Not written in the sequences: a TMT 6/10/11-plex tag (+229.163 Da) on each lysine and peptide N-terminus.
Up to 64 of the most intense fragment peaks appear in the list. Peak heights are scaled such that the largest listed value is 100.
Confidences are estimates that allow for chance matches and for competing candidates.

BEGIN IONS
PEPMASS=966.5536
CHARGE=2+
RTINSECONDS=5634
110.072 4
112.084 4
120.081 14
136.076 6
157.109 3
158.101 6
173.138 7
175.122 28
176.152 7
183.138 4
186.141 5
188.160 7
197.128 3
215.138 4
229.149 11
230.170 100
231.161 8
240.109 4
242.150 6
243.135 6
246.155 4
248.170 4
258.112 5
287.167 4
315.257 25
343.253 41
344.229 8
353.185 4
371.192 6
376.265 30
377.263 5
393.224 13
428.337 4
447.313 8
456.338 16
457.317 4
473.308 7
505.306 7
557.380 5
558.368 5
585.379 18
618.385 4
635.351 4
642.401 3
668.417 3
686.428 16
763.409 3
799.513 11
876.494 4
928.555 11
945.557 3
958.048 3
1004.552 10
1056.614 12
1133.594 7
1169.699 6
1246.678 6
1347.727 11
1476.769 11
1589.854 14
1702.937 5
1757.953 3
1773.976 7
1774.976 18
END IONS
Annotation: y2 246.155; y3 393.224; y5 635.351; y6 763.409; y7 876.494; y8 1004.552; y9 1133.594; y10 1246.678; y11 1347.727; y12 1476.769; y13 1589.854; b1 343.253; b2 456.338; b3 585.379; b4 686.428; b5 799.513; b6 928.555; b7 1056.614; b8 1169.699; y1-H2O 157.109; b4-H2O 668.417; a1 315.257; a3 557.380; p-NH3^2 958.048; int TI-H2O 197.128; int TI 215.138; int QL 242.150; int LE 243.135; int IEQ-H2O 353.185; int IEQ 371.192; F immonium 120.081; whole tag 230.170
Proposed peptide: LLETIEQLQLEFAR
Match confidence: 99%
Mods: only the fixed ones
Error: -0.2 ppm
Bonds covered: 11 of 13
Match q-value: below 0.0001
Protein: Actinin alpha 3 (ACTN3, E7D103)
Protein positions: 518-531
Taxon: Equus caballus
Precursor neutral mass: 1931.093 Da
Order not shown by the fragments: L10-E11, A13-R14

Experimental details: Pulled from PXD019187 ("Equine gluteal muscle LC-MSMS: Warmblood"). The sample material stems from Equus caballus. Peptides were generated by digestion with trypsin. Note that the instrument was Q Exactive HF.